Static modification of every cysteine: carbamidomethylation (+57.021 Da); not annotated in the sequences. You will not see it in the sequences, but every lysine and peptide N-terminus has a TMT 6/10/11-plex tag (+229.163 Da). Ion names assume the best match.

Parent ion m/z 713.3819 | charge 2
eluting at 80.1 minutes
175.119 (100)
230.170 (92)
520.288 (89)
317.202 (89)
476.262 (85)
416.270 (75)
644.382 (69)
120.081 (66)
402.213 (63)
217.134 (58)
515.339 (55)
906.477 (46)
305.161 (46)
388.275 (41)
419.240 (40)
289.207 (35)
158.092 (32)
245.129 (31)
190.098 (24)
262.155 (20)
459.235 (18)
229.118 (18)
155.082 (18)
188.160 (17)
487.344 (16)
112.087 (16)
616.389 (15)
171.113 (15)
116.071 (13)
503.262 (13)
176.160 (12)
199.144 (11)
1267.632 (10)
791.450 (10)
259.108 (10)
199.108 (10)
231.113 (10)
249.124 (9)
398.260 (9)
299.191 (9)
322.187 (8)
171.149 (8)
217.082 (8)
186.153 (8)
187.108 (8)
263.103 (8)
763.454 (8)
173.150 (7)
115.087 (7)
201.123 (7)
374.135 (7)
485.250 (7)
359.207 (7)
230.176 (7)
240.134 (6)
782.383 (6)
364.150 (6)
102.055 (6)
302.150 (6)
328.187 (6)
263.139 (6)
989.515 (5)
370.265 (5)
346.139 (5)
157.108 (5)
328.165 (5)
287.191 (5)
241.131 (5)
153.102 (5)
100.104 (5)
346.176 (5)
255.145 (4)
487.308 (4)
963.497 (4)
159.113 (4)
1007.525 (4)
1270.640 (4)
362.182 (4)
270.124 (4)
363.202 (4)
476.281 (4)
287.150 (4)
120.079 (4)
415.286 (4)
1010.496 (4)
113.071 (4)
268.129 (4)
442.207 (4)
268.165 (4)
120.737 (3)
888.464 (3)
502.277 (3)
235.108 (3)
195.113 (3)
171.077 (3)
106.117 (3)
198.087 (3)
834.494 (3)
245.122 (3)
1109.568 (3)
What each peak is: y1 = 175.119 | y2 = 322.187 | y3 = 419.240 | y4 = 520.288 | y6 = 782.383 | y8 = 1010.496 | y9 = 1109.568 | b1 = 317.202 | b2 = 416.270 | b3 = 515.339 | b4 = 644.382 | b5 = 791.450 | b6 = 906.477 | b7 = 1007.525 | y1-H2O = 157.108 | y1-NH3 = 158.092 | y2-NH3 = 305.161 | y3-NH3 = 402.213 | y4-H2O = 502.277 | y4-NH3 = 503.262 | b2-H2O = 398.260 | b6-H2O = 888.464 | b7-H2O = 989.515 | a1 = 289.207 | a2 = 388.275 | a3 = 487.344 | a4 = 616.389 | a5 = 763.454 | internal TP-CO = 171.113 | internal VV-CO = 171.149 | internal TP = 199.108 | internal VV = 199.144 | internal VE-CO = 201.123 | internal DT = 217.082 | internal PF-CO = 217.134 | internal VE = 229.118 | internal FD-CO = 235.108 | internal PF = 245.129 | internal FD = 263.103 | internal TPF-H2O = 328.165 | internal VVE = 328.187 | internal FDT-H2O = 346.139 | internal TPF = 346.176 | internal FDT = 364.150 | imm. E = 102.055 | imm. R-NH3 = 112.087 | imm. F = 120.081 | cleaved tag = 230.170
Interpretation: SVVEFDTPFR (99%)
Chemical formula: C63[13C]4H101N14[15N]O19 | Monoisotopic mass: 1424.7503 Da | Precursor error: -0.7 ppm | Bond coverage: 9 of 9 | Source protein: FACT complex subunit spt16 (dre4, Q8IRG6) | Position in protein: 799-808 | Taxon: Drosophila melanogaster

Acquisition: The specimen is from Drosophila melanogaster. Cleaved with trypsin. The data were collected using HCD fragmentation.